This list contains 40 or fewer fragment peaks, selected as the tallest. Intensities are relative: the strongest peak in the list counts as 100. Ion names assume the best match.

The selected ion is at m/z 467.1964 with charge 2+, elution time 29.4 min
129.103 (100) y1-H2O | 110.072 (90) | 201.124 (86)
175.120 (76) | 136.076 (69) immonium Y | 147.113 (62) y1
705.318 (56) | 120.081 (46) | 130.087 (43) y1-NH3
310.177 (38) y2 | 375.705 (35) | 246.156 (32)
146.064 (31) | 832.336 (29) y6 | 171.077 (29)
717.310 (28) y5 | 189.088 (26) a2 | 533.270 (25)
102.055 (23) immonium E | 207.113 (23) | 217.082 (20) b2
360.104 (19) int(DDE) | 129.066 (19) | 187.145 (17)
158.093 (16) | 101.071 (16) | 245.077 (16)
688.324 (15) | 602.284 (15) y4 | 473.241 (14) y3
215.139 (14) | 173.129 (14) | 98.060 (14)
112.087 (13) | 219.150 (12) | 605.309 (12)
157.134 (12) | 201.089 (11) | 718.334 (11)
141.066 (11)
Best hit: TDDEYYK
Certainty: 99%
Also possible: none in contention
PTMs: none
Chemical formula: C41H56N8O17
Theoretical neutral mass: 932.3763 Da

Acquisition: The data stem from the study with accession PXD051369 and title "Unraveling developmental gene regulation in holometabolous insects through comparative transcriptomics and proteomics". Origin (species): Bombyx mori. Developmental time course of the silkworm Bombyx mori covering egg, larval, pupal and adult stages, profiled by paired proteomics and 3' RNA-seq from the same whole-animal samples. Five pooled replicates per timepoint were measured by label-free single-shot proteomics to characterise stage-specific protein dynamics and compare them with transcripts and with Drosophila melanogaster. Recorded for this sample: material: whole animal; time: pupa, day 3 post-pupation; stage: pupa. Digestion of the proteins employed trypsin. Run on Orbitrap Exploris 480, fragmented with HCD.